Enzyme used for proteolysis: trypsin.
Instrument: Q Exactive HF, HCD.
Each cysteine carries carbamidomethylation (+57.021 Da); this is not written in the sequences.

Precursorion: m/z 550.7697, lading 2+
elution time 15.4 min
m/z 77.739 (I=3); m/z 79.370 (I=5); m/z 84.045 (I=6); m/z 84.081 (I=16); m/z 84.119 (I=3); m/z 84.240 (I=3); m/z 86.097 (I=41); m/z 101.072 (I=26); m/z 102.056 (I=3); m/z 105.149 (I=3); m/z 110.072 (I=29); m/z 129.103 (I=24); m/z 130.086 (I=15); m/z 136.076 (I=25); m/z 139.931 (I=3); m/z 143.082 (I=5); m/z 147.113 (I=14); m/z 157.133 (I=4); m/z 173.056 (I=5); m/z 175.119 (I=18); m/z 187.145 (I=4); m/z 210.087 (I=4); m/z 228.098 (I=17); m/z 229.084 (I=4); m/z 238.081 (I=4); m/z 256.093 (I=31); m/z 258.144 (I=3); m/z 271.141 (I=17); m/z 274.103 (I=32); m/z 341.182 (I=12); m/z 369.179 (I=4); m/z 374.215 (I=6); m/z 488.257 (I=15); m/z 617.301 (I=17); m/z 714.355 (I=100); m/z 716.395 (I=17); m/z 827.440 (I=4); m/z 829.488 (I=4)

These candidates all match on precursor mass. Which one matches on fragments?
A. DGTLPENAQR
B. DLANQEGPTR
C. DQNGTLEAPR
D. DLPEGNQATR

A. b and y ions with a match: 8 for A, 1 for B, 1 for C and 1 for D.

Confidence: high, 99%
Fragment annotation: y6 (714.355), imm. L/I (86.097), b3 (274.103), b3-H2O (256.093), imm. Q (101.072), y1 (175.119), y5 (617.301), y4 (488.257), imm. E-H2O (84.045), y3 (374.215), b2 (173.056), y7 (827.440), b4-H2O (369.179), imm. E (102.056)